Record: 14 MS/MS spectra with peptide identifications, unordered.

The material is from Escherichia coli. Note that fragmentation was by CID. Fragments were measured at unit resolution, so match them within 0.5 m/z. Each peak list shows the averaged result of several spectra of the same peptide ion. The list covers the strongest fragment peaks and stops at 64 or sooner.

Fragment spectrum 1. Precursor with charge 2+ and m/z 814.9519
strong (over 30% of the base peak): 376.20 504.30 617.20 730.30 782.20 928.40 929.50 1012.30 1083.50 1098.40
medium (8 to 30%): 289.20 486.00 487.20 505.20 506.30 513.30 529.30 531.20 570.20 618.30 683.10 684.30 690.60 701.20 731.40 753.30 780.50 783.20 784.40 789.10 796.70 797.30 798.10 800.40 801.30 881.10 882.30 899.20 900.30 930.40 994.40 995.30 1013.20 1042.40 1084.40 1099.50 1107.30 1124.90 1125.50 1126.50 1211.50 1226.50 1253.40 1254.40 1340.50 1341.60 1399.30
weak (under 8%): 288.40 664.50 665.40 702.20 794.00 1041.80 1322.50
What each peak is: 289.20 is y3, 376.20 is y4, 504.30 is y5, 617.20 is y6, 730.30 is y7, 928.40 is y9, 1041.80 is y10, 1098.40 is y11, 1226.50 is y12, 664.50 is y13(2+), 531.20 is b5, 701.20 is b7, 800.40 is b8, 899.20 is b9, 1012.30 is b10, 1125.50 is b11, 1253.40 is b12, 1340.50 is b13, 570.20 is b6-18, 683.10 is b7-18, 782.20 is b8-18, 994.40 is b10-18, 1322.50 is b13-18, 505.20 is y5 isotope, 618.30 is y6 isotope, 702.20 is b7 isotope, 731.40 is y7 isotope, 783.20 is b8-18 isotope, 801.30 is b8 isotope, 900.30 is b9 isotope, 929.50 is y9 isotope, 995.30 is b10-18 isotope, 1013.20 is b10 isotope, 1099.50 is y11 isotope, 1126.50 is b11 isotope, 1254.40 is b12 isotope, 1341.60 is b13 isotope
Interpretation: TEATQGIVVILQSGGR
Conf.: near certain
Monoisotopic mass: 1627.8893 Da | Bond coverage: 11 of 15

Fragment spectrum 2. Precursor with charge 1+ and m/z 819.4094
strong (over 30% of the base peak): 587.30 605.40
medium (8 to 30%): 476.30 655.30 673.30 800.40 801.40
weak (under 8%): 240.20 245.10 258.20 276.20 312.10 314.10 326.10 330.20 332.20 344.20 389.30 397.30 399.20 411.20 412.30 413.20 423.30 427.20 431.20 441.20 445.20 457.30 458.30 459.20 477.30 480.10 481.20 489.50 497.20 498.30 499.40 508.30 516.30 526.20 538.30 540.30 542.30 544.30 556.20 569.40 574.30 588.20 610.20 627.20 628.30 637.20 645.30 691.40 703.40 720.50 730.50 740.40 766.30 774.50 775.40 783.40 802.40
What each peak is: 476.30 is y4, 605.40 is y5, 673.30 is b6, 587.30 is y5-18, 655.30 is b6-18, 801.40 is parent-18, 477.30 is y4 isotope, 588.20 is y5-18 isotope
Interpretation: VDESLEK
Conf.: near certain
Monoisotopic mass: 818.4022 Da | Bond coverage: 3 of 6

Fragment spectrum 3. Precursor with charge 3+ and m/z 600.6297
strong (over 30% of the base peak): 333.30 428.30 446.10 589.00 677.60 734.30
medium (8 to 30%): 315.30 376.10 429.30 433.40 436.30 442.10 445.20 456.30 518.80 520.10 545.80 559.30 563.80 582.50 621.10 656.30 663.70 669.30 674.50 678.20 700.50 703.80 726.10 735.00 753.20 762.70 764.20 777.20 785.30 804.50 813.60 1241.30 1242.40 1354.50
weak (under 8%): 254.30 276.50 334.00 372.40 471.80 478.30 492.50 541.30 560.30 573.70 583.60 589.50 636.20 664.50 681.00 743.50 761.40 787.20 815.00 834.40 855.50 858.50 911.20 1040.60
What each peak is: 333.30 is y3, 446.10 is y4, 559.30 is y5, 674.50 is y6, 761.40 is y7, 445.20 is y8(2+), 518.80 is y9(2+), 376.10 is b3, 636.20 is b5, 764.20 is b6, 911.20 is b7, 456.30 is b7(2+), 520.10 is b8(2+), 563.80 is b9(2+), 1241.30 is b10, 621.10 is b10(2+), 1354.50 is b11, 677.60 is b11(2+), 734.30 is b12(2+), 762.70 is b13(2+), 813.60 is b14(2+), 541.30 is y5-18, 436.30 is y8-18(2+), 573.70 is y10-18(2+), 703.80 is y12-18(2+), 834.40 is y14-18(2+), 804.50 is b14-18(2+), 656.30 is y11(2+) or y6-18, 560.30 is y5 isotope, 1242.40 is b10 isotope
Interpretation: NNFLM(+15.99)QFQSDILGTR
Conf.: near certain
Monoisotopic mass: 1798.8672 Da | Bond coverage: 11 of 14

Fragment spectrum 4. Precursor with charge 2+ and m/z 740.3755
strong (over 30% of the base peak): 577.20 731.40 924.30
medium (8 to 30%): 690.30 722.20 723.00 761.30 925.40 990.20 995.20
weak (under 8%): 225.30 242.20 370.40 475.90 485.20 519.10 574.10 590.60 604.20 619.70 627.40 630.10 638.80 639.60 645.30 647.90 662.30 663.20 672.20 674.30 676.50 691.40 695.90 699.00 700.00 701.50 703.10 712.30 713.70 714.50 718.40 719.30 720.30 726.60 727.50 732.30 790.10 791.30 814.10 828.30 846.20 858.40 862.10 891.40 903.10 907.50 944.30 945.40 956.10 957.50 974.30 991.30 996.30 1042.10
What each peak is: 577.20 is y5, 690.30 is y6, 761.30 is y7, 924.30 is y8, 995.20 is y9, 619.70 is y11(2+), 485.20 is b4, 719.30 is b6, 790.10 is b7, 903.10 is b8, 990.20 is b9, 731.40 is parent-18(2+), 691.40 is y6 isotope, 720.30 is b6 isotope, 925.40 is y8 isotope, 991.30 is b9 isotope, 996.30 is y9 isotope
Interpretation: QLQDAYALSSQQK
Conf.: near certain
Monoisotopic mass: 1478.7365 Da | Bond coverage: 7 of 12

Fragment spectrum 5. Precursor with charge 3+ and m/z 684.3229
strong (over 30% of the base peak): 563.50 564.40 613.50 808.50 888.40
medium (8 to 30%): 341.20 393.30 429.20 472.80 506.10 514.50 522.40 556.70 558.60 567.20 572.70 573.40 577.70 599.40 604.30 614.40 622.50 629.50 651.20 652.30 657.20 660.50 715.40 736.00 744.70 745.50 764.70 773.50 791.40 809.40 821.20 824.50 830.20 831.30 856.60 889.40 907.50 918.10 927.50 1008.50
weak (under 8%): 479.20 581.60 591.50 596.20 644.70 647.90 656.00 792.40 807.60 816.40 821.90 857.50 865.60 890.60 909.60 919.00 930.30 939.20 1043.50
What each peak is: 393.30 is y3, 563.50 is y5, 808.50 is y7, 907.50 is y8, 1008.50 is y9, 1043.50 is b10, 522.40 is b10(2+), 572.70 is b11(2+), 622.50 is b12(2+), 773.50 is b15(2+), 830.20 is b16(2+), 865.60 is b17(2+), 939.20 is b18(2+), 660.50 is y6-17, 791.40 is y7-17, 613.50 is b12-18(2+), 821.20 is b16-18(2+), 856.60 is b17-18(2+), 792.40 is y7-17 isotope, 809.40 is y7 isotope
Interpretation: VVGDHM(+15.99)GM(+15.99)LATVMNGLAM(+15.99)R
Conf.: very likely
Monoisotopic mass: 2049.9468 Da | Bond coverage: 8 of 18

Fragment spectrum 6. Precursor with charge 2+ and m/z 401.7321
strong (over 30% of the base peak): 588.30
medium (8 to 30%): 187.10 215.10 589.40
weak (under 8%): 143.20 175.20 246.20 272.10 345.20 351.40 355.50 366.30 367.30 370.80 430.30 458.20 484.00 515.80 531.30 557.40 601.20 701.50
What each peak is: 175.20 is y1, 246.20 is y2, 345.20 is y3, 531.30 is y4, 588.30 is y5, 215.10 is b2, 272.10 is b3, 458.20 is b4, 187.10 is a2, 430.30 is a4, 589.40 is y5 isotope
Interpretation: TLGWVAR
Conf.: near certain
Monoisotopic mass: 801.4497 Da | Bond coverage: 5 of 6

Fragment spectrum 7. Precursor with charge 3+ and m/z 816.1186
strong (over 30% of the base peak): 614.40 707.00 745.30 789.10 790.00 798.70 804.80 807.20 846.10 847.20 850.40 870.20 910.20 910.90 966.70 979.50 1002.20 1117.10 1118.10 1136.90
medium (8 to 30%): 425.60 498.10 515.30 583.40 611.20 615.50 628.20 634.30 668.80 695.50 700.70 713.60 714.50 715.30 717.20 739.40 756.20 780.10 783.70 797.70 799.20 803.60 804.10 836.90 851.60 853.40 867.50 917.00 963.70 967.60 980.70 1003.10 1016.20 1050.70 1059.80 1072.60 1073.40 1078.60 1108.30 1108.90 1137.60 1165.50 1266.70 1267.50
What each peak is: 515.30 is y4, 614.40 is y5, 713.60 is y6, 850.40 is y7, 979.50 is y8, 1078.60 is y9, 1165.50 is y10, 583.40 is y10(2+), 1266.70 is y11, 634.30 is y11(2+), 789.10 is y14(2+), 846.10 is y15(2+), 910.20 is y16(2+), 1002.20 is y18(2+), 1059.80 is y19(2+), 707.00 is y19(3+), 1117.10 is y20(2+), 745.30 is y20(3+), 628.20 is b6, 756.20 is b7, 870.20 is b8, 798.70 is b15(2+), 867.50 is b16(2+), 917.00 is b17(2+), 1016.20 is b19(2+), 1072.60 is b20(2+), 1136.90 is b21(2+), 695.50 is y6-18, 611.20 is b6-17, 853.40 is b8-17, 966.70 is y17(2+) or b18(2+), 615.50 is y5 isotope, 851.60 is y7 isotope, 1267.50 is y11 isotope
Interpretation: NVDDALKNPNVTSVEHVVVLKR
Conf.: near certain
Monoisotopic mass: 2445.3340 Da | Bond coverage: 17 of 21

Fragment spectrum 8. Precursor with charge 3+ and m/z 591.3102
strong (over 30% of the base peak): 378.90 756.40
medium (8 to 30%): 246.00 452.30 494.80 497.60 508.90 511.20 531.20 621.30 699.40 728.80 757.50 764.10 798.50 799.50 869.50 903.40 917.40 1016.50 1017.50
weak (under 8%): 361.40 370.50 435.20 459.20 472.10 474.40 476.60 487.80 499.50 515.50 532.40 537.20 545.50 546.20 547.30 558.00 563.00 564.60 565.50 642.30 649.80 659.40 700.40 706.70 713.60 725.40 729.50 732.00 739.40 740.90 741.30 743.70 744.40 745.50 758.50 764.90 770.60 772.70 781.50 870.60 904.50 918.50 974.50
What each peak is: 246.00 is y2, 474.40 is y4, 531.20 is y5, 659.40 is y6, 756.40 is y7, 378.90 is y7(2+), 903.40 is y8, 452.30 is y8(2+), 974.50 is y9, 487.80 is y9(2+), 744.40 is y13(2+), 699.40 is b6, 798.50 is b7, 869.50 is b8, 435.20 is b8(2+), 1016.50 is b9, 508.90 is b9(2+), 621.30 is b11(2+), 649.80 is b12(2+), 642.30 is y6-17, 739.40 is y7-17, 764.10 is b14(2+) or y14-18(2+), 700.40 is b6 isotope, 757.50 is y7 isotope, 870.60 is b8 isotope, 904.50 is y8 isotope, 1017.50 is b9 isotope
Interpretation: VKGDWLVAM(+15.99)PQGLDAR
Conf.: near certain
Monoisotopic mass: 1770.9087 Da | Bond coverage: 9 of 15

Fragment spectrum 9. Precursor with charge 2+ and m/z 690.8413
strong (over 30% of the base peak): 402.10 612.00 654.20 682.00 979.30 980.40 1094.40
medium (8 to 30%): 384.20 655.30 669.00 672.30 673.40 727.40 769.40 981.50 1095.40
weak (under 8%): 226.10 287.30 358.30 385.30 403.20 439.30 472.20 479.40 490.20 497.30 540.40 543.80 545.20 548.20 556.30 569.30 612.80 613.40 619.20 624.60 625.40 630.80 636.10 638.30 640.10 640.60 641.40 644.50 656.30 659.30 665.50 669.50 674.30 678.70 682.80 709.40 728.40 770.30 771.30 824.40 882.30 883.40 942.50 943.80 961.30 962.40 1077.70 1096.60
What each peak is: 439.30 is y3, 654.20 is y5, 769.40 is y6, 979.30 is y8, 1094.40 is y9, 402.10 is b4, 727.40 is b7, 942.50 is b9, 961.30 is y8-18, 384.20 is b4-18, 709.40 is b7-18, 612.00 is y10(2+) or b6, 682.00 is parent-18(2+), 385.30 is b4-18 isotope, 403.20 is b4 isotope, 655.30 is y5 isotope, 728.40 is b7 isotope, 770.30 is y6 isotope, 980.40 is y8 isotope, 1095.40 is y9 isotope
Interpretation: TGKDPLDNTYTR
Conf.: near certain
Monoisotopic mass: 1379.6681 Da | Bond coverage: 5 of 11

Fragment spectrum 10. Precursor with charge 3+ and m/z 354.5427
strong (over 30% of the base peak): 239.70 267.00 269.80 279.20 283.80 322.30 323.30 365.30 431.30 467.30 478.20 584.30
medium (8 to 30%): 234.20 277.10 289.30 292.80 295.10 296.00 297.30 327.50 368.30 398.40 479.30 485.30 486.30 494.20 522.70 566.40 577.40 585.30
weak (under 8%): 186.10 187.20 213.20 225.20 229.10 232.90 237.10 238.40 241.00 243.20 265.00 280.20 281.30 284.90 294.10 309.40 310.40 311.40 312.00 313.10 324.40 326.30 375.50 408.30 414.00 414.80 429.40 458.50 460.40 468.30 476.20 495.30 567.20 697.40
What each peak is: 234.20 is y2, 365.30 is y3, 478.20 is y4, 239.70 is y4(2+), 577.40 is y5, 289.30 is y5(2+), 368.30 is y7(2+), 398.40 is b4, 485.30 is b5, 243.20 is b5(2+), 584.30 is b6, 292.80 is b6(2+), 697.40 is b7, 414.80 is b8(2+), 566.40 is b6-18, 479.30 is y4 isotope, 486.30 is b5 isotope, 585.30 is b6 isotope
Interpretation: RAVASVLMSK
Conf.: near certain
Monoisotopic mass: 1060.6063 Da | Bond coverage: 6 of 9

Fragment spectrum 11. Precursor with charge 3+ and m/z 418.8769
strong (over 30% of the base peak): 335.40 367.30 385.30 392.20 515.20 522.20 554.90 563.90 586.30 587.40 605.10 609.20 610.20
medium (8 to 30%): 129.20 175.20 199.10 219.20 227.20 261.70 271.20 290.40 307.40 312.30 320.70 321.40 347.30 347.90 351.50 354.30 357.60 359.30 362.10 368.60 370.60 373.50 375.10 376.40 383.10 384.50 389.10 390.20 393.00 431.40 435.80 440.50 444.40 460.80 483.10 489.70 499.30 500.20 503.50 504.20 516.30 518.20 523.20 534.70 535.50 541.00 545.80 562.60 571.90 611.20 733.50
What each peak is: 444.40 is y4, 515.20 is y5, 586.30 is y6, 733.50 is y7, 367.30 is y7(2+), 435.80 is y8(2+), 385.30 is b3, 522.20 is b4, 261.70 is b4(2+), 335.40 is b5(2+), 503.50 is b9(2+), 554.90 is b10(2+), 129.20 is a1 or y1-18, 516.30 is y5 isotope, 523.20 is b4 isotope, 587.40 is y6 isotope
Interpretation: RLDHFAAHGCK
Conf.: near certain
Monoisotopic mass: 1253.6088 Da | Bond coverage: 7 of 10

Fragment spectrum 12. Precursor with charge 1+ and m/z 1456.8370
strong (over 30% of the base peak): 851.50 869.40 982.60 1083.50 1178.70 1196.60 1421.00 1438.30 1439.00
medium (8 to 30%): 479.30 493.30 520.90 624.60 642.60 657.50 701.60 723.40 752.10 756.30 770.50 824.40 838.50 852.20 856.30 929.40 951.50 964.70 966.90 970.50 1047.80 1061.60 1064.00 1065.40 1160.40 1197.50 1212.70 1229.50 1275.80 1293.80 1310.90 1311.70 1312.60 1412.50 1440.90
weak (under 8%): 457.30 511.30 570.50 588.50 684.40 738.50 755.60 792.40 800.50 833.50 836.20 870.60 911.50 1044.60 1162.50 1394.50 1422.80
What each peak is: 800.50 is y7, 929.40 is y8, 1044.60 is y9, 1229.50 is y11, 756.30 is b7, 869.40 is b8, 982.60 is b9, 1083.50 is b10, 1196.60 is b11, 851.50 is b8-18, 1065.40 is b10-18, 1178.70 is b11-18, 1439.00 is parent-18, 870.60 is b8 isotope, 1197.50 is b11 isotope
Interpretation: VQGKDEVILTLNK
Conf.: near certain
Monoisotopic mass: 1455.8297 Da | Bond coverage: 9 of 12

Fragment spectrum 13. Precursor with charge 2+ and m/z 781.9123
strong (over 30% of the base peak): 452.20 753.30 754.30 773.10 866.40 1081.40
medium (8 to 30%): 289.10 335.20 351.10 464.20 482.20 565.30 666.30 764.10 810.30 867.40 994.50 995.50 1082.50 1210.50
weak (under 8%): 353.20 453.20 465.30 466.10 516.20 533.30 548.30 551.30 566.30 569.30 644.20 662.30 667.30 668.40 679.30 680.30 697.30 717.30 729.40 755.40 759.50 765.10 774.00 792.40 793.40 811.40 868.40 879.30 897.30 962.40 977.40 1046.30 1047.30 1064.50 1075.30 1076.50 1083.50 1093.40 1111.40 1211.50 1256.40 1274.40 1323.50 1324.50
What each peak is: 289.10 is y3, 452.20 is y4, 565.30 is y5, 666.30 is y6, 753.30 is y7, 866.40 is y8, 994.50 is y9, 1081.40 is y10, 1210.50 is y11, 662.30 is y12(2+), 353.20 is b3, 482.20 is b4, 569.30 is b5, 697.30 is b6, 810.30 is b7, 897.30 is b8, 1111.40 is b10, 548.30 is y5-17, 977.40 is y9-17, 1064.50 is y10-17, 335.20 is b3-18, 464.20 is b4-18, 551.30 is b5-18, 679.30 is b6-18, 792.40 is b7-18, 773.10 is parent-18(2+), 453.20 is y4 isotope, 566.30 is y5 isotope, 667.30 is y6 isotope, 754.30 is y7 isotope, 811.40 is b7 isotope, 867.40 is y8 isotope, 995.50 is y9 isotope, 1082.50 is y10 isotope, 1211.50 is y11 isotope
Interpretation: Q(-17.03)KLESQISTLYGGR
Conf.: near certain
Monoisotopic mass: 1561.8100 Da | Bond coverage: 10 of 13

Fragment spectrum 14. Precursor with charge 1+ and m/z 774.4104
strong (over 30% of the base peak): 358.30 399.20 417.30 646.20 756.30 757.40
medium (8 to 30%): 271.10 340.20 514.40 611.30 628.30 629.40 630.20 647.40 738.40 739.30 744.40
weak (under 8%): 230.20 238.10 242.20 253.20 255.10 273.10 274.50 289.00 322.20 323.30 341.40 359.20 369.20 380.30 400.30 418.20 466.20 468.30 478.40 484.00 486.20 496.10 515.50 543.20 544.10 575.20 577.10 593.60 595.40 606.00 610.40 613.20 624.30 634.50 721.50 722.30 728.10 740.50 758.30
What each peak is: 358.30 is y3, 417.30 is b5, 514.40 is b6, 628.30 is b7, 340.20 is y3-18, 271.10 is b4-18, 399.20 is b5-18, 756.30 is parent-18, 359.20 is y3 isotope, 400.30 is b5-18 isotope, 418.20 is b5 isotope, 515.50 is b6 isotope
Interpretation: SGSGKPNK
Conf.: near certain
Monoisotopic mass: 773.4032 Da | Bond coverage: 3 of 7